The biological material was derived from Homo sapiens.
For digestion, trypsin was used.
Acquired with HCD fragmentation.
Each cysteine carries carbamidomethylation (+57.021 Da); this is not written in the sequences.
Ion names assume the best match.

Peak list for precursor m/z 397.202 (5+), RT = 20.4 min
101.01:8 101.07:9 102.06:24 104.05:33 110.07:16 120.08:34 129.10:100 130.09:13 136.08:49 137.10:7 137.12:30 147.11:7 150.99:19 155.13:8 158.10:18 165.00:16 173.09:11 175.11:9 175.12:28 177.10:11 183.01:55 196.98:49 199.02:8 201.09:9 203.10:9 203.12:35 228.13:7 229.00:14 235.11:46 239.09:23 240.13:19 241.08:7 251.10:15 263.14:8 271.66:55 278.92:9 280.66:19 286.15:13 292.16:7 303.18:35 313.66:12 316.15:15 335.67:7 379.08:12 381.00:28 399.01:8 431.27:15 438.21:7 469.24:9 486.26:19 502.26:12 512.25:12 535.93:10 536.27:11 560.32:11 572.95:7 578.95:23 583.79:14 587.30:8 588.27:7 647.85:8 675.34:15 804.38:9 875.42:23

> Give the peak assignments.
101.07 imm. Q | 102.06 imm. E | 104.05 imm. M | 136.08 imm. Y | 175.12 y1 | 203.12 a2 | 271.66 y4-18^2 | 280.66 y4^2 | 286.15 y2-17 | 303.18 y2 | 431.27 y3 | 438.21 y7^2 | 502.26 y8^2 | 560.32 y4 | 583.79 y9^2 | 647.85 y10^2 | 675.34 y5 | 804.38 y6 | 875.42 y7

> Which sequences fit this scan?
MVQEAEKYKAEDEKQR
Assignment confidence: confident

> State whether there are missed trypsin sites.
The peptide has 3, after K7, K9 and K14.

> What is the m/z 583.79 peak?
That peak, m/z 583.79, is y9^2: the last 9 residues (YKAEDEKQR), charge 2+.

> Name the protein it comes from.
Heat shock cognate 71 kDa protein (HSPA8, P11142), residues 518 to 533.